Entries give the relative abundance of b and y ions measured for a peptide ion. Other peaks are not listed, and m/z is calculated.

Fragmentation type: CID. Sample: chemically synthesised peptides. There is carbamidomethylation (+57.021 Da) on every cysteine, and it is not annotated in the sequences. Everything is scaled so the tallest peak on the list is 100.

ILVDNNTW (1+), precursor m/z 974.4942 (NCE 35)
770.404 ... 100.00 "b7"
748.326 ... 62.70 "y6"
669.357 ... 49.15 "b6"
649.258 ... 28.81 "y5"
555.314 ... 20.34 "b5"
534.231 ... 11.87 "y4"
441.271 ... 5.08 "b4"
326.244 ... 3.39 "b3"
420.188 ... 3.39 "y3"
861.410 ... 3.39 "y7"

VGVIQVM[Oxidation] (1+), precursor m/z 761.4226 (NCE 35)
596.377 ... 100.00 "b6"
497.308 ... 52.00 "b5"
393.180 ... 24.00 "y3"
506.264 ... 20.00 "y4"
369.250 ... 11.00 "b4"
265.122 ... 9.00 "y2"
256.166 ... 6.00 "b3"
605.333 ... 4.00 "y5"
662.354 ... 2.00 "y6"

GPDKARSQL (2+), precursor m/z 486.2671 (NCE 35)
574.331 ... 100.00 "y5"
420.720 ... 77.54 "b8++"
351.716 ... 41.58 "y6++"
702.426 ... 40.45 "y6"
270.108 ... 32.59 "b3"
469.241 ... 28.10 "b5"
503.294 ... 28.10 "y4"
409.230 ... 26.98 "y7++"
457.756 ... 23.60 "y8++"
817.453 ... 23.60 "y7"
398.203 ... 19.10 "b4"
625.342 ... 13.49 "b6"
252.150 ... 10.11 "y4++"
155.081 ... 7.87 "b2"
712.374 ... 6.74 "b7"
347.193 ... 4.50 "y3"
356.690 ... 4.50 "b7++"
840.432 ... 2.25 "b8"
235.124 ... 1.12 "b5++"
260.160 ... 1.12 "y2"
313.174 ... 1.12 "b6++"

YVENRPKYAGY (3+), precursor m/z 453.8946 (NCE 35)
549.272 ... 100.00 "y9++"
598.807 ... 14.00 "y10++"
263.139 ... 8.00 "b2"
589.801 ... 8.00 "b10++"
484.751 ... 4.00 "y8++"
182.081 ... 2.00 "y1"
561.291 ... 2.00 "b9++"
444.240 ... 1.00 "b7++"

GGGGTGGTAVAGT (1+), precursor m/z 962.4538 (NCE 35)
786.374 ... 100.00 "b11"
715.337 ... 67.87 "b10"
843.396 ... 57.13 "b12"
848.411 ... 32.15 "y11"
545.231 ... 10.71 "b8"
616.269 ... 10.71 "b9"
633.320 ... 10.71 "y8"
791.389 ... 10.71 "y10"
734.368 ... 7.14 "y9"
519.277 ... 3.57 "y6"
576.299 ... 3.57 "y7"

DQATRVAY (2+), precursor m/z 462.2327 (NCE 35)
680.373 ... 100.00 "y6"
742.384 ... 95.02 "b7"
182.081 ... 46.00 "y1"
244.093 ... 46.00 "b2"
371.696 ... 35.01 "b7++"
609.336 ... 35.01 "y5"
671.347 ... 35.01 "b6"
253.118 ... 18.99 "y2"
315.130 ... 16.00 "b3"
508.288 ... 12.00 "y4"
572.279 ... 12.00 "b5"
352.187 ... 6.00 "y3"
416.178 ... 6.00 "b4"
336.177 ... 5.00 "b6++"
404.719 ... 3.00 "y7++"

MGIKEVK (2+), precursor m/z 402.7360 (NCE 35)
559.291 ... 100.00 "b5"
246.181 ... 91.02 "y2"
673.424 ... 36.01 "y6"
658.359 ... 21.00 "b6"
337.216 ... 17.00 "y6++"
503.319 ... 14.00 "y4"
430.248 ... 12.00 "b4"
147.113 ... 11.00 "y1"
616.403 ... 10.00 "y5"
189.069 ... 7.00 "b2"
302.153 ... 5.00 "b3"
308.705 ... 5.00 "y5++"
375.224 ... 5.00 "y3"